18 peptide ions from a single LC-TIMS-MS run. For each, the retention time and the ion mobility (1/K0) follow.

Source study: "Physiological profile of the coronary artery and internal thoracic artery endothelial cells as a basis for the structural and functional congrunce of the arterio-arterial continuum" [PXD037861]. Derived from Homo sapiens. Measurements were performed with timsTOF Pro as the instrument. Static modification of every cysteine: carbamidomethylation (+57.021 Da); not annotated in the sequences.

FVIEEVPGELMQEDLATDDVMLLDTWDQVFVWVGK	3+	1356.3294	47.6	1.239
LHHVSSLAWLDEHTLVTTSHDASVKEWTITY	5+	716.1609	31.9	0.965
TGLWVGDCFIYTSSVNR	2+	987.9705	33.4	1.171
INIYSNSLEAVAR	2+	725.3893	24.7	1.025
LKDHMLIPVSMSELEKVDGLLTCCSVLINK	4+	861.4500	40.5	1.079
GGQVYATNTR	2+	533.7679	7.3	0.862
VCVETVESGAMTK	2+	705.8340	15.4	0.993
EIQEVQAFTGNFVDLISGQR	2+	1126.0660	42.2	1.227
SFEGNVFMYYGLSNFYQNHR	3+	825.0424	37.9	1.006
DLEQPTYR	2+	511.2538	11.3	0.873
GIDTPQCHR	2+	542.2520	6.9	0.864
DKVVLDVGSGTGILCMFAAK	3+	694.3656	37.7	0.900
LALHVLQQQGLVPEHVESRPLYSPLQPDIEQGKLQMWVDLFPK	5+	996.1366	40.1	1.164
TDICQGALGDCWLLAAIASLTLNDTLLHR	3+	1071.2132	47.3	1.247
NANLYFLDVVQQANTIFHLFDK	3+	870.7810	47.1	1.054
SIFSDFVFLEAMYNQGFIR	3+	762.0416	47.2	1.014
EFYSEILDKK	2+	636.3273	21.2	0.949
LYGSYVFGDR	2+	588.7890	22.3	0.921